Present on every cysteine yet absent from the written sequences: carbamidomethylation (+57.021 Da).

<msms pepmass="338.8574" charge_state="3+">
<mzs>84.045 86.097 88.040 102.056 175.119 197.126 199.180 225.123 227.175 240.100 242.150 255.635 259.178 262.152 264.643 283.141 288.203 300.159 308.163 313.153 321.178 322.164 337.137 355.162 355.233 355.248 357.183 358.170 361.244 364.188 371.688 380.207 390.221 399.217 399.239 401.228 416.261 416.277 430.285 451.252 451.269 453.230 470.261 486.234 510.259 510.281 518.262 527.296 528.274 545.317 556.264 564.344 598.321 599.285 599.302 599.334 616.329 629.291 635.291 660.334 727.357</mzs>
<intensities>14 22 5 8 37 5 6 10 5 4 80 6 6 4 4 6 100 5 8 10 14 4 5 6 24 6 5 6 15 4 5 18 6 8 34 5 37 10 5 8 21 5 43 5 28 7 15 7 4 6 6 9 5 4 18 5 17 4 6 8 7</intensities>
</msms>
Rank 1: LQIDEQLR
Estimated probability: 99%
Modifications: none; Molecular formula: C43H75N13O15; Theoretical neutral mass: 1013.5506 Da; Share of listed intensity explained: 58%; Bonds covered: 6 of 7; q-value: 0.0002; Neutral mass: 1013.550 Da
Ions assigned:
175.119,y1
288.203,y2
416.261,y3
660.334,y5
242.150,b2
355.233,b3
470.261,b4
599.302,b5
727.357,b6
399.239,y3-NH3
527.296,y4-H2O
528.274,y4-NH3
264.643,y4-NH3(2+)
225.123,b2-NH3
453.230,b4-NH3
84.045,E-H2O immonium
86.097,L/I immonium
88.040,D immonium
102.056,E immonium

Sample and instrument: Species: Homo sapiens. Proteolysis: trypsin. Analysis was carried out on TripleTOF 5600.